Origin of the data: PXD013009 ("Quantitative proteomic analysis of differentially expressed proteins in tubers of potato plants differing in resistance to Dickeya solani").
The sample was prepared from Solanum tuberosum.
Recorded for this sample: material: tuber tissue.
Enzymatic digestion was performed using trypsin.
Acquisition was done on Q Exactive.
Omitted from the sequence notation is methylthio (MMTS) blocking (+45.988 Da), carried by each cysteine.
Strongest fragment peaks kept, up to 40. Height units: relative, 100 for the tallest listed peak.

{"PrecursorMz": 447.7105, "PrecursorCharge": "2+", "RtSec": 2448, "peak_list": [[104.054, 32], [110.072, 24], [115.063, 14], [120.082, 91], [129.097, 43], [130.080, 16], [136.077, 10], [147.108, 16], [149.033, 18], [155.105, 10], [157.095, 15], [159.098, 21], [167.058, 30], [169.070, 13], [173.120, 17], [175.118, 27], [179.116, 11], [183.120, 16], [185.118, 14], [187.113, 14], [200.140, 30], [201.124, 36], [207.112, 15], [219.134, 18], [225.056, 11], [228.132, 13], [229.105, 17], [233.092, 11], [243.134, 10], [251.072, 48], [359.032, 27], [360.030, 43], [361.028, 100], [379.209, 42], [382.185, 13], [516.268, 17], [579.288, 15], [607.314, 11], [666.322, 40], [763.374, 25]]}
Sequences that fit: {"MPSAEFGR": "98%"}
Molecular formula: C38H59N11O12S | Calculated monoisotopic mass: 893.4065 Da | Matched intensity: 29% | Backbone bonds with an ion: 5 of 7 | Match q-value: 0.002 | Protein match: DNA sliding clamp PCNA (LOC102581875, M1CZM1) | Residues: 139-146 | Order not shown by the fragments: A4-E5, F6-G7
Annotated peaks: 104.05 = M immonium, 120.08 = F immonium, 175.12 = y1, 379.21 = y3, 382.19 = y7 2+, 579.29 = y5, 666.32 = y6, 763.37 = y7